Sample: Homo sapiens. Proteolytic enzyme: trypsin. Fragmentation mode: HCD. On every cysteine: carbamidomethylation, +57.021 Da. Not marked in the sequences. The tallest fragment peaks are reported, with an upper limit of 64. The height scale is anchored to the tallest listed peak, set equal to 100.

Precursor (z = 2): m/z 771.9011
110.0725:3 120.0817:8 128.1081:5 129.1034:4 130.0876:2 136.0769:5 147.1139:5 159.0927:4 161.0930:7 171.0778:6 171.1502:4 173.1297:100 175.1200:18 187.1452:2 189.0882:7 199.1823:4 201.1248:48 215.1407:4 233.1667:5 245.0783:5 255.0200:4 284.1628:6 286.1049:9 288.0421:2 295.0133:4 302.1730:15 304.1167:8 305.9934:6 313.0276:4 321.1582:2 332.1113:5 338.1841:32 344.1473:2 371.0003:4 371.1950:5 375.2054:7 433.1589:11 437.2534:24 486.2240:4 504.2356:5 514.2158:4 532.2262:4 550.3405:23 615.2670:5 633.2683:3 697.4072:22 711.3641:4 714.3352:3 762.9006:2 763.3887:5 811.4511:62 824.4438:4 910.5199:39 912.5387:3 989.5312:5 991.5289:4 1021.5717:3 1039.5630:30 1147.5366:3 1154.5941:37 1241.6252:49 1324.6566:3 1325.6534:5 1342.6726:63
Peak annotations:
175.1200 → y1
338.1841 → y2
437.2534 → y3
550.3405 → y4
697.4072 → y5
811.4511 → y6
910.5199 → y7
1039.5630 → y8
1154.5941 → y9
1241.6252 → y10
1342.6726 → y11
201.1248 → b2
302.1730 → b3
504.2356 → b5
321.1582 → y2-NH3
1324.6566 → y11-H2O
1325.6534 → y11-NH3
284.1628 → b3-H2O
371.1950 → b4-H2O
486.2240 → b5-H2O
615.2670 → b6-H2O
714.3352 → b7-H2O
173.1297 → a2
762.9006 → precursor-H2O^2
763.3887 → precursor-NH3^2
161.0930 → int. TS-CO
171.0778 → int. TS-H2O
187.1452 → int. IT-CO
189.0882 → int. TS
215.1407 → int. IT
245.0783 → int. DE
286.1049 → int. TSD-H2O
304.1167 → int. TSD
332.1113 → int. SDE
344.1473 → int. DEV
375.2054 → int. NFL
433.1589 → int. TSDE
120.0817 → F immonium
136.0769 → Y immonium
Putative peptide: SITSDEVNFLVYR
Probability: 0.99
PTMs: none; Elemental formula: C69H107N17O23; Monoisotopic mass: 1541.7726 Da; Precursor mass error: +9.8 ppm; Share of listed intensity explained: 88%; Cleavages seen: 11 of 12; Measured neutral mass: 1541.788 Da; Residues whose order the peaks leave open: S1-I2